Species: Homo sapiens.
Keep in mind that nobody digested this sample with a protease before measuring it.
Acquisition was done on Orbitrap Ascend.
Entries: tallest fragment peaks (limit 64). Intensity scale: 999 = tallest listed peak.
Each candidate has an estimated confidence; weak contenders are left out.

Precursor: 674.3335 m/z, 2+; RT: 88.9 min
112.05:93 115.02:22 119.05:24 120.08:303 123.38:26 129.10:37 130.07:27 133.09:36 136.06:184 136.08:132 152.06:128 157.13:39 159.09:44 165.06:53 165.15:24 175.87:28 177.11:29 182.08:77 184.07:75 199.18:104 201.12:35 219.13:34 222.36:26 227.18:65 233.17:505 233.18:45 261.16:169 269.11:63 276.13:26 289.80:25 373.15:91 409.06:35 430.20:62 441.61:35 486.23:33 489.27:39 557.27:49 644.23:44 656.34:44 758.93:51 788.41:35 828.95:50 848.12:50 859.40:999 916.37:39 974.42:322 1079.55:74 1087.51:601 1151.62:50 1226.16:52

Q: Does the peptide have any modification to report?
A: No, none.

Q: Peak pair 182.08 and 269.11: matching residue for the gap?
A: The gap is 87.03, which matches serine (S), residue mass 87.03.

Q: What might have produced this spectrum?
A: FLLDPSRSYSY
ID confidence: 99%

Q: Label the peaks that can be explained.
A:
182.08: y1+
269.11: y2+
859.40: y7+
430.20: y7++
974.42: y8+
1087.51: y9+
261.16: b2+
489.27: b4+
1079.55: b9+
233.17: a2+
199.18: internal-LL-CO
227.18: internal-LL
120.08: immonium F
136.08: immonium Y